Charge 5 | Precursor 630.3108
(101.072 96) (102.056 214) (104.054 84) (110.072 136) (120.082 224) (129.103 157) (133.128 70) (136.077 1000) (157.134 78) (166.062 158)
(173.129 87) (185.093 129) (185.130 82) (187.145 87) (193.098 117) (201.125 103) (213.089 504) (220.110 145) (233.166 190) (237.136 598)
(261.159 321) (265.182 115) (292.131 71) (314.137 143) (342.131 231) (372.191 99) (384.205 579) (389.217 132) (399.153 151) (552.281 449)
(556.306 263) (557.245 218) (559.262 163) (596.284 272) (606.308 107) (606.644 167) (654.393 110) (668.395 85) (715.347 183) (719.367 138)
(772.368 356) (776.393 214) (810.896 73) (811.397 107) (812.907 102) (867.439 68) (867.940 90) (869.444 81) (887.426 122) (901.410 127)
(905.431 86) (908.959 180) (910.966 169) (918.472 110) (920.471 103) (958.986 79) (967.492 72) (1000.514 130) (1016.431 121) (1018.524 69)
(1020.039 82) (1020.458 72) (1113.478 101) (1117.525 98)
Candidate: VHFPDPNKLHC[+57.0215]FQLTVTPDEGYYQGGK
Match probability: 0.99
Modifications: carbamidomethylation on C11; Calculated monoisotopic mass: 3146.4920 Da; From protein: NEDD8-conjugating enzyme UBE2F (UBE2F, Q969M7); Protein positions: 54-80; Protein's organism: Homo sapiens
Explained peaks: Q immonium (101.072), E immonium (102.056), H immonium (110.072), F immonium (120.082), y1-18 (129.103), Y immonium (136.077), int TV-28 (173.129), int PD-28 (185.093), int TV (201.125), int PD (213.089), b2 (237.136), y3 (261.159), int YQ (292.131), int TPD (314.137), int PDE (342.131), y4-17 (372.191), b3 (384.205), y4 (389.217), int PDEG (399.153), y5 (552.281), y10^2 (557.245), b5 (596.284), y6 (715.347), y7 (772.368), b13^2 (810.896), b13^2+i (811.397), b14^2 (867.439), b14^2+i (867.940), y8 (901.410), b15-18^2 (908.959), b16-17^2 (958.986), b16^2 (967.492), y9 (1016.431), y10 (1113.478)

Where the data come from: This sample is of Homo sapiens origin. Recorded for this sample: extract: whole proteome; method: triplex SILAC (light/medium/heavy), basic reversed-phase fractionation, Q Exactive; silac mix: light DMSO, medium lenalidomide 1 uM, heavy lenalidomide 10 uM; fraction: 21. The proteins were cleaved with trypsin. The spectra were recorded with HCD fragmentation.